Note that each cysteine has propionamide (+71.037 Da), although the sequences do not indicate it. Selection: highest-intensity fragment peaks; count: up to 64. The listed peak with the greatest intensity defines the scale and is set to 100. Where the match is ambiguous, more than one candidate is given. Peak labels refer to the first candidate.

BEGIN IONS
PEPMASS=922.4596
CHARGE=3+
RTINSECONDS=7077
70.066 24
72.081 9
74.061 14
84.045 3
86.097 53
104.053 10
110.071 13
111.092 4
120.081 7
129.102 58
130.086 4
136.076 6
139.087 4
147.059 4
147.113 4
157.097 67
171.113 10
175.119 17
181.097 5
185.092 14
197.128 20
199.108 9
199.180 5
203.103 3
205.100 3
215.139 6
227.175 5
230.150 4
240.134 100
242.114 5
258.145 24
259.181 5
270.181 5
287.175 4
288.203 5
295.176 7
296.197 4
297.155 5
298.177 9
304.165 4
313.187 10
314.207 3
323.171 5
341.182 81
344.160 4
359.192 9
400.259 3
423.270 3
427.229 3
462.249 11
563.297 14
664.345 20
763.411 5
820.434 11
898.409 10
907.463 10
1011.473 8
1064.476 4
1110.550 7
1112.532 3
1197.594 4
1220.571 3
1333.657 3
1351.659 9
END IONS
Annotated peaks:
175.119  y1 +R
288.203  y2 +L
462.249  y3 +C
563.297  y4 +T
664.345  y5 +T
763.411  y6 +V
820.434  y7 +G
907.463  y8 +S
157.097  b1 +(carb)-L
258.145  b2 +T
359.192  b3 +T
240.134  b2-H2O
341.182  b3-H2O
1351.659  b12-H2O
129.102  a1
230.150  a2
171.113  internal TP-CO
181.097  internal TP-H2O
185.092  internal TT-H2O
199.108  internal TP
203.103  internal TT
70.066  immonium P
72.081  immonium V
74.061  immonium T
86.097  immonium L/I
104.053  immonium M
110.071  immonium H
136.076  immonium Y
Best hit: (carb)-LTTPTYGDLNHLVSATMSGVTTCLR
Certainty: 0.40
Close rivals: -

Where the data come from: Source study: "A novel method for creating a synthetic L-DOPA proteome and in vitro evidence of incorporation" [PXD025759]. Sample from Homo sapiens. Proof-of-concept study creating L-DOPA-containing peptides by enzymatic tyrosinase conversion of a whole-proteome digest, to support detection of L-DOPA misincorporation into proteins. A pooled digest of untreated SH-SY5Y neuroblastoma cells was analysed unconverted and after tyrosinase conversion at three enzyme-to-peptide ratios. Conditions of this sample: strain: SH-SY5Y; material: cell lysate tryptic digest (pooled, untreated cells); treatment: none (unconverted control digest); dose: none. The sample was digested using trypsin. MS instrument: Q Exactive.